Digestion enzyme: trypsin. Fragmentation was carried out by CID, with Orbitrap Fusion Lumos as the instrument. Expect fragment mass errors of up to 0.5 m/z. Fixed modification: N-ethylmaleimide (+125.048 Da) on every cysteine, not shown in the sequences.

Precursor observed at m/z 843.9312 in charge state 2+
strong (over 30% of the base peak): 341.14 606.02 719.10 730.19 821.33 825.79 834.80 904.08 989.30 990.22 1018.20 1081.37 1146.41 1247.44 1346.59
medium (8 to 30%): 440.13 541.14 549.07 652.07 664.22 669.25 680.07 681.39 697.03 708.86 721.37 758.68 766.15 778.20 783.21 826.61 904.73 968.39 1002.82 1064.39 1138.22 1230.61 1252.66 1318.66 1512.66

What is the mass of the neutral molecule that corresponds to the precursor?
1685.848 Da, i.e. (m/z − 1.00728) × 2.

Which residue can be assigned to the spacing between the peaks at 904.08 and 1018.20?
They sit 114.12 apart, and that matches asparagine (N) (residue mass 114.04).

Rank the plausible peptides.
NILVTGANGQLGNEMR
How sure: confident, 99%
Not ruled out: none close

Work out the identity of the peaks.
y4 at 549.07, y5 at 606.02, y6 at 719.10, y8 at 904.08, y9 at 1018.20, y11 at 1146.41, y12 at 1247.44, y13 at 1346.59, y14 2+ at 730.19, b3 at 341.14, b4 at 440.13, b5 at 541.14, b7 at 669.25, b8 at 783.21, b10 at 968.39, b11 at 1081.37, b13 at 1252.66, b15 at 1512.66, y14-H2O 2+ at 721.37, b7-NH3 at 652.07, b8-NH3 at 766.15, b11-NH3 at 1064.39, precursor-H2O 2+ at 834.80

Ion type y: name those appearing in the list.
y4, y5, y6, y8, y9, y11, y12, y13 and y14.

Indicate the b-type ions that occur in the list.
b3, b4, b5, b7, b8, b10, b11, b13 and b15.

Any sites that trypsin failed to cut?
Count: 0.